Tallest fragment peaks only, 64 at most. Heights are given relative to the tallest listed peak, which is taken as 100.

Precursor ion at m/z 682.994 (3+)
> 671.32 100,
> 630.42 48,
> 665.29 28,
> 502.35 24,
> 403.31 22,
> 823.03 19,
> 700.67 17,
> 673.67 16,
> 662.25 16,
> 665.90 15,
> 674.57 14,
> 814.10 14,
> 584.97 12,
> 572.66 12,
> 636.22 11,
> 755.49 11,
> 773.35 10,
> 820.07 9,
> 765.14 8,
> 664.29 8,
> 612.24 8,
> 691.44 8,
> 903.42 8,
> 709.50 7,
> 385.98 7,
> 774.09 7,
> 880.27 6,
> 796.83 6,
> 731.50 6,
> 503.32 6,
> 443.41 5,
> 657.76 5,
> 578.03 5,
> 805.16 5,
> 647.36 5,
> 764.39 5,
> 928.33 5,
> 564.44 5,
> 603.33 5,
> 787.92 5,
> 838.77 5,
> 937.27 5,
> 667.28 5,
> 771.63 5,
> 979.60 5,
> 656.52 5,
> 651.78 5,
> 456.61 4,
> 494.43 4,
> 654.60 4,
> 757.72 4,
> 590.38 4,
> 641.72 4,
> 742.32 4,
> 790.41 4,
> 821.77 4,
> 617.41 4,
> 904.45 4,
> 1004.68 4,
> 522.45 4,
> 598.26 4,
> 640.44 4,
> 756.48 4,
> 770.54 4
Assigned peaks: 403.31 y3+; 502.35 y4+; 630.42 y5+; 731.50 y6+; 903.42 y8+; 617.41 y11++; 572.66 b11++; 773.35 b15++; 823.03 b16++; 814.10 b16-H2O++; 503.32 y4+ isotope; 904.45 y8+ isotope
Top candidate: LTIKDGGENDTDGTQVNNR, 99%
Modified residues: none
Chemical formula: C81H135N27O35
Monoisotopic mass: 2045.9614 Da
Share of listed intensity explained: 27%
Bond coverage: 6 of 18
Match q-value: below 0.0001
Order not fixed by the main ion series: L1-E8, N9-T11, D12-G13, N17-R19

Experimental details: Organisms in this study: Bathymodiolus thermophilus and Bathymodiolus azoricus. Sample conditions: material: gill tissue. The peptides come from proteins digested with trypsin. Low-resolution MS/MS; allow 0.5 m/z on fragment masses.